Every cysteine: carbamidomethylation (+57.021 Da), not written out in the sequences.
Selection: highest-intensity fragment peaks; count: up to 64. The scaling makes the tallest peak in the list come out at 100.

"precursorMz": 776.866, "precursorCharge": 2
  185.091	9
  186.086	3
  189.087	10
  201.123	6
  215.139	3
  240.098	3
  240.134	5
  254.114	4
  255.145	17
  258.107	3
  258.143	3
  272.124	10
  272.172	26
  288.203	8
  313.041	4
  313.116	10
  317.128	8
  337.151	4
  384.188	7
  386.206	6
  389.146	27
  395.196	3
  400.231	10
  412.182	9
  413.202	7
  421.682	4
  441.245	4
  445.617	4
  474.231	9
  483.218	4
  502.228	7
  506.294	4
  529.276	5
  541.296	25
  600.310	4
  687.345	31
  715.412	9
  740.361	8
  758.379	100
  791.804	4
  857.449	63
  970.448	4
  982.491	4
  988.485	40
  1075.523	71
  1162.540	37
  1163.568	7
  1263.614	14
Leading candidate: TSTTSSMVASAEQPR
Certainty: almost certain
Chemical formula: C61H105N19O26S
Calculated monoisotopic mass: 1551.7199 Da
Intensity explained: 63%
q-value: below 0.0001
Residues whose order the peaks leave open: T1-S2, T4-S5, P14-R15
Peaks accounted for:
  189.087 b2
  240.098 internal EQ-H2O
  240.134 internal VAS-H2O
  255.145 y2-NH3
  258.107 internal EQ
  258.143 internal VAS
  272.124 b3-H2O
  272.172 y2
  400.231 y3
  529.276 y4
  600.310 y5
  687.345 y6
  740.361 y7-H2O
  758.379 y7
  857.449 y8
  988.485 y9
  1075.523 y10
  1263.614 y12

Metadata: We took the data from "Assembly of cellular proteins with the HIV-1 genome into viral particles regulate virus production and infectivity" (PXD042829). The sample comes from Homo sapiens. Enzyme used for proteolysis: trypsin. Acquired on Q Exactive. Note that fragments of known charge are reported as if singly charged.